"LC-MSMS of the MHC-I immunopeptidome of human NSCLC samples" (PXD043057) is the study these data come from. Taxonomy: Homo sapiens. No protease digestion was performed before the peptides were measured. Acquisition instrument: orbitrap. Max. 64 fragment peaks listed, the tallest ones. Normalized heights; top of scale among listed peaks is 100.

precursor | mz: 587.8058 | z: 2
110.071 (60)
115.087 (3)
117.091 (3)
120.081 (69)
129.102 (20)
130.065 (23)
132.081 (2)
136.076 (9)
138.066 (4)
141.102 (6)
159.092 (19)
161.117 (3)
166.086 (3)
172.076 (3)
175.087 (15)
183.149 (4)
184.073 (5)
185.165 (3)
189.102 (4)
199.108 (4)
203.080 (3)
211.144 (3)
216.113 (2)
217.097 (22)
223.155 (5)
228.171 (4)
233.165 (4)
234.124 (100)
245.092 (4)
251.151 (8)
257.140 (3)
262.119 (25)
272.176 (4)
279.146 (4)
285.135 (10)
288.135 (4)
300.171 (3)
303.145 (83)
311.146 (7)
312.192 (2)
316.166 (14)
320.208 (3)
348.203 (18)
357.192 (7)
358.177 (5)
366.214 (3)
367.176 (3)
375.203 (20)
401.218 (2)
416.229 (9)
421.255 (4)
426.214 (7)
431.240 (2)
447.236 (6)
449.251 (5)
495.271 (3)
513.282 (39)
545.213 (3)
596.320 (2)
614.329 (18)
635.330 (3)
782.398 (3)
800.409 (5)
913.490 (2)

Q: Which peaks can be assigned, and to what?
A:
166.086  y1 +F
303.145  y2 +H
416.229  y3 +L
513.282  y4 +P
614.329  y5 +T
800.409  y6 +W
913.490  y7 +L
262.119  b2 +NF
375.203  b3 +L
285.135  y2-H2O
495.271  y4-H2O
596.320  y5-H2O
782.398  y6-H2O
245.092  b2-NH3
357.192  b3-H2O
358.177  b3-NH3
234.124  a2
183.149  int. PL-CO
199.108  int. TP
211.144  int. PL
223.155  int. LH-CO
251.151  int. LH
272.176  int. LW-CO
288.135  int. WT
300.171  int. LW
312.192  int. TPL
348.203  int. PLH
401.218  int. LWT
447.236  int. FLW
449.251  int. TPLH
110.071  imm(H)
120.081  imm(F)
159.092  imm(W)

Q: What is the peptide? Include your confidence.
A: NFLWTPLHF (prob. 99%)

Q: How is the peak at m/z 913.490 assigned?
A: For m/z 913.490, the assignment is y7: the last 7 residues (LWTPLHF), charge 1+.

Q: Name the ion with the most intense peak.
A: That peak, m/z 234.124, is a2: the first 2 residues (NF), charge 1+, minus CO.

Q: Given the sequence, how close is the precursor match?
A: The calculated m/z comes out at 587.8058, for an error of -0.1 ppm.